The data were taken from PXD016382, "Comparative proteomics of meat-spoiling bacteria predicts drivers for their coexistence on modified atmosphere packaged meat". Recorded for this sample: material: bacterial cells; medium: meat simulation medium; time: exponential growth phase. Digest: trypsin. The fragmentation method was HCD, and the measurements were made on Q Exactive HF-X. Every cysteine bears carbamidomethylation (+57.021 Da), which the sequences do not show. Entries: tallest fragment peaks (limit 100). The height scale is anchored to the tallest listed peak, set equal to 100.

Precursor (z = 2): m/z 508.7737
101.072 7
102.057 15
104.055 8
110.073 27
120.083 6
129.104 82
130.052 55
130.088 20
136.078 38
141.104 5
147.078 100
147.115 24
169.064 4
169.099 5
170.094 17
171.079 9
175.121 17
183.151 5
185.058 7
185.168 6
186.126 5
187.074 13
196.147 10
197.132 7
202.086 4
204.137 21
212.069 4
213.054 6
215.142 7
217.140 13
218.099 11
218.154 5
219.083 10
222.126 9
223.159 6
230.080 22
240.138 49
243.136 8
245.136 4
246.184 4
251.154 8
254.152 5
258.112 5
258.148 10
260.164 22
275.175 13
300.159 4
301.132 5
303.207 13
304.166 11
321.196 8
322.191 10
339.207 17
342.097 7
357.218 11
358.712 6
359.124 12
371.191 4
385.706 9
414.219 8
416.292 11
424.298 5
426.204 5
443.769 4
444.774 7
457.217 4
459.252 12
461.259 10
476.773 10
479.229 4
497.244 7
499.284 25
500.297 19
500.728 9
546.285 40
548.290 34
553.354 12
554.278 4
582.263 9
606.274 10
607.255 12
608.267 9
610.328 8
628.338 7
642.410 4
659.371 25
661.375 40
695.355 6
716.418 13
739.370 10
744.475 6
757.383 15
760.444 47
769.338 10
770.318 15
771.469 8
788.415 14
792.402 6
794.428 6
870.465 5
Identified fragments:
  147.078 y(1)
  260.164 y(2)
  258.148 b(2)
  628.338 b(6)
  757.383 b(7)
  870.465 b(8)
  130.052 y(1)-17
  243.136 y(2)-17
  240.138 b(2)-18
  426.204 b(4)-18
  497.244 b(5)-18
  610.328 b(6)-18
  739.370 b(7)-18
  102.057 a(1)
  258.112 int(GEA)
  101.072 immonium Q
Suggested sequence: EKGEAIEIQ
Confidence in the match: good
Also possible: none
Mods: none
Monoisotopic mass: 1015.5186 Da
Measured neutral mass: 1015.533 Da
Probable second peptide in the scan: DNELSHFR, charge 2, m/z 509.25; its peaks: y(1) 175.121, b(2) 230.080, y(2) 322.191, b(3) 359.124, y(3) 459.252, y(4) 546.285, y(5) 659.371, y(6) 788.415